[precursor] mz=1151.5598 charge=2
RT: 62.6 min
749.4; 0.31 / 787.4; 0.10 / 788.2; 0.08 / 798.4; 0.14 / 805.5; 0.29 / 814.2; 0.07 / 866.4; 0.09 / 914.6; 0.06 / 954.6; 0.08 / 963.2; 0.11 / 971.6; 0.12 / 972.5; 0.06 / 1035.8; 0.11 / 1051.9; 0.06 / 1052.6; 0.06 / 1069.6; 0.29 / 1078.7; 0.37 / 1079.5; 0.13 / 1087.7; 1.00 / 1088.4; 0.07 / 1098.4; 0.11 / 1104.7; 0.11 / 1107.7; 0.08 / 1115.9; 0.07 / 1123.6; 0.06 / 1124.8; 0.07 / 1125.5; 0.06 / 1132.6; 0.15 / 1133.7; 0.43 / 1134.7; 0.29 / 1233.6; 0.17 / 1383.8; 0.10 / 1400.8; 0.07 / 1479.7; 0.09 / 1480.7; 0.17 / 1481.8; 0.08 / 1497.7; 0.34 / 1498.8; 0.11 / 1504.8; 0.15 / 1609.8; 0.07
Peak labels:
mz,ion
805.5,y8
1104.7,y11 +LAD
1233.6,y12 +E
1504.8,y14 +RD
798.4,b6
954.6,b7 +R
1069.6,b8 +D
1497.7,b12
749.4,b12++
963.2,b16++
1078.7,b19++ +SSG
787.4,y8-H2O
1052.6,b8-NH3
1479.7,b12-H2O
1480.7,b12-NH3
1609.8,b13-NH3
1481.8,b12-NH3 M+1
1498.8,b12 M+1
Assignment: [+57.0215]-RQAQQERDELADEIANSSGK [30%]

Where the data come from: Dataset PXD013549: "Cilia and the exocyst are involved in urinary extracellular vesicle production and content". The sample originates from Canis lupus familiaris. Sample conditions: strain: MDCK; material: extracellular vesicles from conditioned medium; medium: MEM with 5% exosome-depleted FBS; extract: ultracentrifugation pellet, tryptic digest. Digest: trypsin. The instrument was LTQ Orbitrap Elite. Fragment masses are of low resolution, good to about 0.5 m/z.